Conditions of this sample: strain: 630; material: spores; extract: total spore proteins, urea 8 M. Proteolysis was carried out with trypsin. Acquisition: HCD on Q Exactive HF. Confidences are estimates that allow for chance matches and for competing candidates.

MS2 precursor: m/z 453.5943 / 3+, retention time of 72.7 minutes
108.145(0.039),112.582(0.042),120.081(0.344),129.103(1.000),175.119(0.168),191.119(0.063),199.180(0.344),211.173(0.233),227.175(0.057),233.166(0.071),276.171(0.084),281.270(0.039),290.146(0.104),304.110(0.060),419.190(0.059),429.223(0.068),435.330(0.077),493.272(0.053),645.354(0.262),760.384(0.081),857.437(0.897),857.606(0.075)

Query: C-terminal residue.
R, that is, arginine.

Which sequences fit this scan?
LLFKPDLLEDR (0.99)

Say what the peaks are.
175.12 (y1+ +R), 290.15 (y2+ +D), 419.19 (y3+ +E), 645.35 (y5+ +LL), 760.38 (y6+ +D), 857.44 (y7+ +P), 429.22 (y7++), 493.27 (y8++ +K), 227.18 (b2+ +LL), 199.18 (a2+), 276.17 (internal FK), 120.08 (immonium F)

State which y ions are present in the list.
y1, y2, y3, y5, y6, y7 and y8.

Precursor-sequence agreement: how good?
A theoretical m/z of 453.5941 puts the error at +0.4 ppm.

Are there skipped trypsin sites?
No, none.

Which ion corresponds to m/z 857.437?
For m/z 857.437, the assignment is y7+: the last 7 residues (PDLLEDR), charge 1+.